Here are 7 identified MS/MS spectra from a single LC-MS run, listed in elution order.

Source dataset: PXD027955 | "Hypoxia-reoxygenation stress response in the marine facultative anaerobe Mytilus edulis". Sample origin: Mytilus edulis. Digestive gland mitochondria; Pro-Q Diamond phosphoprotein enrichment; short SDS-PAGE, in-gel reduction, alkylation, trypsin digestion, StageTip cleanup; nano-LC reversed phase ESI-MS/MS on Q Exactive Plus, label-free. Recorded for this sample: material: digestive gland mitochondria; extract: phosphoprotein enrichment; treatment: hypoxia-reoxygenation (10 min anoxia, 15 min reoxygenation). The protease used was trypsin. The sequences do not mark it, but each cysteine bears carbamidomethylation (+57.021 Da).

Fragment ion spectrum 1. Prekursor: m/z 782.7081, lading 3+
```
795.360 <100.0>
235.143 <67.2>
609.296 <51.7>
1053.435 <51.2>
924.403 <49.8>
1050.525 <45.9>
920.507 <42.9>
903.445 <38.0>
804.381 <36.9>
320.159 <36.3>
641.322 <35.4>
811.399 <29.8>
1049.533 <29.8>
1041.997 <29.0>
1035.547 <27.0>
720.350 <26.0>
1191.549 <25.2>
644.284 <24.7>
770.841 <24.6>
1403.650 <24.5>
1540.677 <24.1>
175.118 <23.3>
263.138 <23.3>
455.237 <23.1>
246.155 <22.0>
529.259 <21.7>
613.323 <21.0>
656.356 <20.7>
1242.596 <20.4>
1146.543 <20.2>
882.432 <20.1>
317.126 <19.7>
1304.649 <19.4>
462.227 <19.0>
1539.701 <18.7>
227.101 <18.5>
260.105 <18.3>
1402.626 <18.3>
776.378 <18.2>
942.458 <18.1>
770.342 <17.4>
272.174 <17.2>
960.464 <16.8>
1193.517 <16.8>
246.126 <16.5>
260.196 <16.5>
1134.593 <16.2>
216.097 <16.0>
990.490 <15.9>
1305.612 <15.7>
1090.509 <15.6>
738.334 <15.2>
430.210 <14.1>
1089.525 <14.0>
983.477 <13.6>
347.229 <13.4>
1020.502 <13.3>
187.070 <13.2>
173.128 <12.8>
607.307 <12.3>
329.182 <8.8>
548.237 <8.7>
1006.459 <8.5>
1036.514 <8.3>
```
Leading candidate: VYGVCLIHCTGTTAGFMESLK as its M+2 isotope 0.99
Theoretical neutral mass: 2343.1061 Da; Protein's organism: Mytilus edulis; Neutral mass: 2345.102 Da (M+2 peak)
Peak labels:
m/z 235.143: a2
m/z 260.196: y2
m/z 263.138: b2
m/z 317.126: internal GVC
m/z 320.159: b3
m/z 347.229: y3
m/z 430.210: internal GVCL
m/z 607.307: y5
m/z 770.342: y14^2
m/z 770.841: y14^2 13C
m/z 811.399: y7
m/z 882.432: y8
m/z 983.477: y9
m/z 1090.509: b20-H2O^2
m/z 1242.596: y12
m/z 1402.626: y13
m/z 1539.701: y14

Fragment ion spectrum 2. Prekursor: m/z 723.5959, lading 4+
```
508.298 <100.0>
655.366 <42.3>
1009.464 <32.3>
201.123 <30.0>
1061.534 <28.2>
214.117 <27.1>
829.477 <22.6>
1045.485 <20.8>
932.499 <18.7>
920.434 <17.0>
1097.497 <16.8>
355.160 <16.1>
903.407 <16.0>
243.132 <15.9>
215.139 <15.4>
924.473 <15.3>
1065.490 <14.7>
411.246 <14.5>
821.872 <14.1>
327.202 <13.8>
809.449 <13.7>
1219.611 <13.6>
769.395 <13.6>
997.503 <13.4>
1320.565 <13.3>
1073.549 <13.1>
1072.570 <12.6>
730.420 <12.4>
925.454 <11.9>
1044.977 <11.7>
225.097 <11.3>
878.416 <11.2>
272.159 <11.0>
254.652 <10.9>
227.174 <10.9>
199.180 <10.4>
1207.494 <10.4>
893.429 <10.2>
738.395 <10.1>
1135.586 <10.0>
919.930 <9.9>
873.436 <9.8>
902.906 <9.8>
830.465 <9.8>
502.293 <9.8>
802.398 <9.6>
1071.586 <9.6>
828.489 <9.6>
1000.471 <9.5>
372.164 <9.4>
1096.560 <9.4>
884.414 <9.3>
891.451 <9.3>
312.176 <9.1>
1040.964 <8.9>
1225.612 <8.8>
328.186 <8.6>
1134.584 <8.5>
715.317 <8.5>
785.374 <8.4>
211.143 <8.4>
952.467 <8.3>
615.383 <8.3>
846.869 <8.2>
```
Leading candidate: NVLFSHLDDNERSDIFDAM[Oxidation]FPVHR as its M+1 isotope 0.90
Theoretical neutral mass: 2889.3504 Da; Protein's organism: Mytilus edulis; Neutral mass: 2890.354 Da (M+1 peak)
Peak labels:
m/z 214.117: b2
m/z 254.652: y4^2
m/z 312.176: y2
m/z 327.202: b3
m/z 328.186: y5^2
m/z 372.164: internal FSH
m/z 411.246: y3
m/z 508.298: y4
m/z 655.366: y5
m/z 785.374: y6-NH3
m/z 802.398: y6
m/z 821.872: b14^2
m/z 873.436: y7
m/z 878.416: b15^2
m/z 1009.464: b17^2
m/z 1044.977: b18^2
m/z 1045.485: b18^2 13C

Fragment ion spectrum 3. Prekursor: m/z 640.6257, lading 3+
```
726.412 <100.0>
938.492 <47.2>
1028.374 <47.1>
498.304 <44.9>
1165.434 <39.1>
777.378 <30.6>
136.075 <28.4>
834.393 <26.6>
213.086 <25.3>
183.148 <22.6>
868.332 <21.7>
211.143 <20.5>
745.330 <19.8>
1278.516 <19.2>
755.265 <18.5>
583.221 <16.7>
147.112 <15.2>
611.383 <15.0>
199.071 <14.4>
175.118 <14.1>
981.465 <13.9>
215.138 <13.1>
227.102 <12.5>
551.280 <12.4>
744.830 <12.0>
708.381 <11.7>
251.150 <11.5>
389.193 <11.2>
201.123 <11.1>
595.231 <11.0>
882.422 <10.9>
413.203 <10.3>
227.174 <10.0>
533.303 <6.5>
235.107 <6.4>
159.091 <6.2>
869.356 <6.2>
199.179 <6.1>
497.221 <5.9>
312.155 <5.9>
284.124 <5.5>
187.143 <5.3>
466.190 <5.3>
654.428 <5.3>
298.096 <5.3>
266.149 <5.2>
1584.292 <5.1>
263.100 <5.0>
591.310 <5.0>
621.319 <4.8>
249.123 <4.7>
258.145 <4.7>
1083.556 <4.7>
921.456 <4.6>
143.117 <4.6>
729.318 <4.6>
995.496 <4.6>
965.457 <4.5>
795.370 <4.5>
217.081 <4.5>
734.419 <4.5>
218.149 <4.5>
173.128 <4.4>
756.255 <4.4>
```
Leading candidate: ESLTPILHCLCEMCR as its M+1 isotope 0.99
Theoretical neutral mass: 1917.8569 Da; Protein's organism: Mytilus edulis; Neutral mass: 1918.855 Da (M+1 peak)
Peak labels:
m/z 175.118: y1
m/z 199.071: b2-H2O
m/z 217.081: b2
m/z 312.155: b3-H2O
m/z 413.203: b4-H2O
m/z 466.190: y3
m/z 583.221: y8^2
m/z 595.231: y4
m/z 621.319: internal PILHC
m/z 744.830: y11^2
m/z 745.330: y11^2 13C
m/z 755.265: y5
m/z 1028.374: y7
m/z 1165.434: y8
m/z 1278.516: y9

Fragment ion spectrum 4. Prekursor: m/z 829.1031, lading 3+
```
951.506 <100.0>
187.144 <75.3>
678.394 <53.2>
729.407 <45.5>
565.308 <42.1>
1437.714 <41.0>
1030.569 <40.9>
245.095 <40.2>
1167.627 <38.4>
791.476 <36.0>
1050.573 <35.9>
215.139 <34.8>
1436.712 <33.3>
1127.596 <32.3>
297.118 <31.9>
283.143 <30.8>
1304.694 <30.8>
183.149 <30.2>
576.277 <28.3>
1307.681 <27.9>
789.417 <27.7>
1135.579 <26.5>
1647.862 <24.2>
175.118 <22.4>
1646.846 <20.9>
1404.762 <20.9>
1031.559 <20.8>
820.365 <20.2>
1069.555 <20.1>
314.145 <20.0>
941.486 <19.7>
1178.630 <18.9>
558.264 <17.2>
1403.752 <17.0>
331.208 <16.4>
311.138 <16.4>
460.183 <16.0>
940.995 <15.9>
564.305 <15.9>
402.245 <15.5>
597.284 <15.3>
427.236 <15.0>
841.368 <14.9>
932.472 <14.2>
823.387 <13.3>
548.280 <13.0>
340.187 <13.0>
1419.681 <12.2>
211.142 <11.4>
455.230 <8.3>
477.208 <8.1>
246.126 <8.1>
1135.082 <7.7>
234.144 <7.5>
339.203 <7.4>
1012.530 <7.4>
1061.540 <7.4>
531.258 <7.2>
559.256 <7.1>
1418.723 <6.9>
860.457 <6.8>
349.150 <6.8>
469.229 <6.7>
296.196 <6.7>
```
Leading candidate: TLMGSISNYIVHHSTIPVVVCR as its M+2 isotope 0.90
Theoretical neutral mass: 2482.2825 Da; Protein's organism: Mytilus edulis; Neutral mass: 2484.287 Da (M+2 peak)
Peak labels:
m/z 175.118: y1
m/z 187.144: a2
m/z 215.139: b2
m/z 296.196: internal PVV
m/z 729.407: y6
m/z 932.472: y16-NH3^2
m/z 940.995: y16^2
m/z 1030.569: y9
m/z 1069.555: y19^2
m/z 1135.082: y20^2
m/z 1135.579: y20^2 13C
m/z 1167.627: y10
m/z 1304.694: y11
m/z 1403.752: y12
m/z 1404.762: y12 13C
m/z 1436.712: b13-NH3
m/z 1437.714: b13-NH3 13C

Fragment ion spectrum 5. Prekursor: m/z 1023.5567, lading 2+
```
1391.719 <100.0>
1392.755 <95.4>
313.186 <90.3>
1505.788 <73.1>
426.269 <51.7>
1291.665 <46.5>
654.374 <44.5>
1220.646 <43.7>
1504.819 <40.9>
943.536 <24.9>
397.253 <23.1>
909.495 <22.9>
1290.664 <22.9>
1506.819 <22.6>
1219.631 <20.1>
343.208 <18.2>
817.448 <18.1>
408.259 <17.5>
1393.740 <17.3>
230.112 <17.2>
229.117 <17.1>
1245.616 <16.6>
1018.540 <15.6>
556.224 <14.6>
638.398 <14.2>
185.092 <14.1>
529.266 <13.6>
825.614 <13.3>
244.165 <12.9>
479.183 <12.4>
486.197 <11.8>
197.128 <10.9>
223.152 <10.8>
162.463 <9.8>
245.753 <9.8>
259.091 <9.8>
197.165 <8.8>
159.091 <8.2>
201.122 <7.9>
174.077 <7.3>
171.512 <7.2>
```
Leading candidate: LDPSKITAFESAFLQHIK as its M+1 isotope 0.90
Theoretical neutral mass: 2044.0993 Da; Neutral mass: 2045.099 Da (M+1 peak)
Peak labels:
m/z 201.122: a2
m/z 229.117: b2
m/z 313.186: internal PSK
m/z 397.253: y3
m/z 426.269: internal PSKI
m/z 638.398: y5
m/z 654.374: b6
m/z 943.536: y8
m/z 1219.631: y10
m/z 1290.664: y11
m/z 1291.665: y11 13C
m/z 1391.719: y12
m/z 1504.819: y13

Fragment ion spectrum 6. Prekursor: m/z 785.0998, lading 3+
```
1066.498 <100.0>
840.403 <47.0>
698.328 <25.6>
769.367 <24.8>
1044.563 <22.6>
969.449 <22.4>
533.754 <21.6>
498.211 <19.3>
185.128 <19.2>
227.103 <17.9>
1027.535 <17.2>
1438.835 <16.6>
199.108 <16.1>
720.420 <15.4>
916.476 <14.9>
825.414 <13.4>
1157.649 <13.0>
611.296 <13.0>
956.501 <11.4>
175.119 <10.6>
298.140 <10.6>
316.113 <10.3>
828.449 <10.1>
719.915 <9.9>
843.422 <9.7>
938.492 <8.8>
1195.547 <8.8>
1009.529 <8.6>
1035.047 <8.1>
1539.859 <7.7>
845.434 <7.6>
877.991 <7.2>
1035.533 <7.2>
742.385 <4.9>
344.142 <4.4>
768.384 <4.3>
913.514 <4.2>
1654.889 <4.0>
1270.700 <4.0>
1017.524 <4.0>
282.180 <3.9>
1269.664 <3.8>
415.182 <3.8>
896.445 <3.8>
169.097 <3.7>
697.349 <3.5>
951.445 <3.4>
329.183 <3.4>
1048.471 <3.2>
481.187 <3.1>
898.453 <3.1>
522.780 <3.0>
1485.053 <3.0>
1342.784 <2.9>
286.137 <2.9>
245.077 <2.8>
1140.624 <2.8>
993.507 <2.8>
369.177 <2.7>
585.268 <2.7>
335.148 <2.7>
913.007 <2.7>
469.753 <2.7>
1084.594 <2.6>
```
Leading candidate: ALVDEAVDTPALIKAEEEGILR as its M+1 isotope 0.90
Theoretical neutral mass: 2351.2584 Da; Protein's organism: Mytilus edulis; Neutral mass: 2352.278 Da (M+1 peak)
Peak labels:
m/z 175.119: y1
m/z 185.128: b2
m/z 282.180: internal PAL
m/z 286.137: internal AVD
m/z 316.113: internal DEA
m/z 329.183: internal KAE
m/z 415.182: internal VDEA
m/z 522.780: y9^2
m/z 719.915: y13^2
m/z 720.420: y13^2 13C
m/z 845.434: y7
m/z 896.445: b9-H2O
m/z 898.453: y8-H2O
m/z 913.007: y17^2
m/z 913.514: y17^2 13C
m/z 916.476: y8
m/z 993.507: b10-H2O
m/z 1027.535: y9-NH3
m/z 1035.047: y19^2
m/z 1044.563: y9
m/z 1084.594: y20^2
m/z 1140.624: y10-NH3
m/z 1157.649: y10
m/z 1438.835: y13
m/z 1539.859: y14
m/z 1654.889: y15

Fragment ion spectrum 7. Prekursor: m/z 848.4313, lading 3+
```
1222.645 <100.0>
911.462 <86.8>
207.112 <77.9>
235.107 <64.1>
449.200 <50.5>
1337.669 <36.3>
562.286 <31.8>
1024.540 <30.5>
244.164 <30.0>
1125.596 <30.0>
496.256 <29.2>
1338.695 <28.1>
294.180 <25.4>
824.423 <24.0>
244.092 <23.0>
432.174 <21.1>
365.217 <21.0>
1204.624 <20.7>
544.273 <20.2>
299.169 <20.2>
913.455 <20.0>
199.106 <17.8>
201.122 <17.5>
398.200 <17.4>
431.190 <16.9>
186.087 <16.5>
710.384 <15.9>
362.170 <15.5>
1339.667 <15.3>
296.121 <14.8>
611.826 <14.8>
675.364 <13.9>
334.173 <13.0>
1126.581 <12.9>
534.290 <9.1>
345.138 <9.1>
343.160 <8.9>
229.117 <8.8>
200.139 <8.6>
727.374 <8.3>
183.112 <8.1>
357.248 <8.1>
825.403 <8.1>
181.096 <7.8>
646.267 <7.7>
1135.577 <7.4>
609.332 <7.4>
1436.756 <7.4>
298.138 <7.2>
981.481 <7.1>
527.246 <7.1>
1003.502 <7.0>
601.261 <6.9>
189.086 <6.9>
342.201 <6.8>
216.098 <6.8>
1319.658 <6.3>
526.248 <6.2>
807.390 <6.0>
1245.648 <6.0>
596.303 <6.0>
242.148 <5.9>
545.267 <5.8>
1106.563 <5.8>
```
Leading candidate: SFVDILSTDQVDPTISNTIMAFK as its M+1 isotope 0.99
Theoretical neutral mass: 2541.2673 Da; Neutral mass: 2542.272 Da (M+1 peak)
Peak labels:
m/z 181.096: internal PT-H2O
m/z 183.112: y3^2
m/z 189.086: internal ST
m/z 199.106: internal PT
m/z 201.122: internal LS
m/z 207.112: a2
m/z 216.098: internal NT
m/z 229.117: internal DI
m/z 235.107: b2
m/z 244.092: internal DQ
m/z 294.180: y2
m/z 334.173: b3
m/z 342.201: internal DIL
m/z 343.160: internal DQV
m/z 345.138: internal TDQ
m/z 362.170: internal FVD
m/z 365.217: y3
m/z 431.190: b4-H2O
m/z 432.174: internal STDQ
m/z 449.200: b4
m/z 496.256: y4
m/z 534.290: a5
m/z 544.273: b5-H2O
m/z 562.286: b5
m/z 609.332: y5
m/z 611.826: y11^2
m/z 675.364: b6
m/z 710.384: y6
m/z 824.423: y7
m/z 911.462: y8
m/z 1024.540: y9
m/z 1125.596: y10
m/z 1204.624: y11-H2O
m/z 1222.645: y11
m/z 1319.658: y12-H2O
m/z 1337.669: y12
m/z 1436.756: y13